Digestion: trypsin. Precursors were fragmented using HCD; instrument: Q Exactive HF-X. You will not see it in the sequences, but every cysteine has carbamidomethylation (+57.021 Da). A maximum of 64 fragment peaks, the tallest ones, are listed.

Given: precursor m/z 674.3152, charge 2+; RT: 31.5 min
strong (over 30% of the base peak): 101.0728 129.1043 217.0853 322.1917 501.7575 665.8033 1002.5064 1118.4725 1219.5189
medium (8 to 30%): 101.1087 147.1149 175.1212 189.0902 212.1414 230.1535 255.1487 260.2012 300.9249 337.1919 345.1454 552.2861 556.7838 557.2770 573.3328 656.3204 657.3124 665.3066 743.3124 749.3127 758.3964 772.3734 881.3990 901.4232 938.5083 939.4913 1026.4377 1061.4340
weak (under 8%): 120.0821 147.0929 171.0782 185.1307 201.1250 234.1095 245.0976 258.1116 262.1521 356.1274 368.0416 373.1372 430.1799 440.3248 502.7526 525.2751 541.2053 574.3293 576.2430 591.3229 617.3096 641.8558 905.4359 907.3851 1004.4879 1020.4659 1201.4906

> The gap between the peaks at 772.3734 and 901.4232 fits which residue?
The separation is 129.0498, consistent with glutamate (E) at residue mass 129.0426.

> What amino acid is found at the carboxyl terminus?
Arginine, i.e. R.

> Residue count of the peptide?
Residue count: 11.

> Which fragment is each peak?
y1 +R	175.1212
y2 +F	322.1917
y4 +TE	552.2861
y6 +GY	772.3734
y7 +E	901.4232
y9 +GC	1118.4725
y10 +T	1219.5189
b2 +KT	230.1535
b9	1026.4377
b2-H2O	212.1414
b4-NH3	430.1799
a1	101.1087
prec-H2O(2+)	665.3066
prec-NH3(2+)	665.8033
immonium F	120.0821

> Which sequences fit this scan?
KTGCEGYTEFR, very high

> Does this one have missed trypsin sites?
Cleavage did not occur after K1; the total is 1.